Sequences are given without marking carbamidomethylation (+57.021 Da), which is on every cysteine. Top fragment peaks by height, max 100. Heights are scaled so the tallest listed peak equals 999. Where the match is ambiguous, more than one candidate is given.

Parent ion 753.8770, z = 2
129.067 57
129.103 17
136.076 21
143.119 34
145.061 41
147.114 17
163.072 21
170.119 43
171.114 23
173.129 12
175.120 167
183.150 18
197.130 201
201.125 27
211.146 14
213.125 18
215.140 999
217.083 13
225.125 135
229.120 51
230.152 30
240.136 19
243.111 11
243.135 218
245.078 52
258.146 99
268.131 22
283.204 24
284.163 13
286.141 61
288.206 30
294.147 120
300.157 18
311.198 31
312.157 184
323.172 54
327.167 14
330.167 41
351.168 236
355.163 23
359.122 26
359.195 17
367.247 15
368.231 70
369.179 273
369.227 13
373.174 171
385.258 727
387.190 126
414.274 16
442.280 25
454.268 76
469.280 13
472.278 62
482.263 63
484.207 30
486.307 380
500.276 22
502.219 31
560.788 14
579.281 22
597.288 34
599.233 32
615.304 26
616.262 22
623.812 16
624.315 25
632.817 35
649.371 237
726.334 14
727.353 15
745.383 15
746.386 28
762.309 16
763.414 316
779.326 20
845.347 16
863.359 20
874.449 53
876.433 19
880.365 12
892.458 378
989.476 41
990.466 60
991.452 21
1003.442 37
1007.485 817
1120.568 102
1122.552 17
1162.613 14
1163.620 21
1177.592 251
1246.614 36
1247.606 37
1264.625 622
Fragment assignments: y1 = 175.120, y2 = 288.206, y3 = 385.258, y4 = 486.307, y5 = 649.371, y6 = 763.414, y7 = 892.458, y8 = 1007.485, y9 = 1120.568, y9 2+ = 560.788, y10 = 1177.592, y11 = 1264.625, y11 2+ = 632.817, b2 = 243.135, b3 = 330.167, b4 = 387.190, b5 = 500.276, b6 = 615.304, y3-H2O = 367.247, y3-NH3 = 368.231, y4-NH3 = 469.280, y6-NH3 = 746.386, y7-H2O = 874.449, y8-H2O = 989.476, y8-NH3 = 990.466, y11-H2O = 1246.614, y11-NH3 = 1247.606, y11-H2O 2+ = 623.812, b2-H2O = 225.125, b3-H2O = 312.157, b4-H2O = 369.179, b5-H2O = 482.263, b6-H2O = 597.288, b7-H2O = 726.334, b9-H2O = 1003.442, a2 = 215.140, a4 = 359.195, a5 = 472.278, internal-GL-CO = 143.119, internal-SG = 145.061, internal-GL = 171.114, internal-IS-CO = 173.129, internal-PI-CO = 183.150, internal-IS = 201.125, internal-PI = 211.146, internal-DE-CO = 217.083, internal-LD = 229.120, internal-ISG-H2O = 240.136, internal-DE = 245.078, internal-ISG = 258.146, internal-GLD = 286.141, internal-DEN = 359.122, internal-SGLD = 373.174, Y immonium = 136.076
Potential peptides:
#1 EISGLDENYTPIR, secure
Modified residues: none | Chemical formula: C65H103N17O24 | Mass error: +2.2 ppm | Bond coverage: 11 of 12 | Source protein: Ephrin type-A receptor 7 (EPHA7, Q15375) | Residues: 57-69 | Organism: Homo sapiens | Neutral mass: 1505.739 Da | Order not shown by the fragments: E1-I2

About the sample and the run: Organism of origin: Homo sapiens. MS/MS fragmentation: HCD.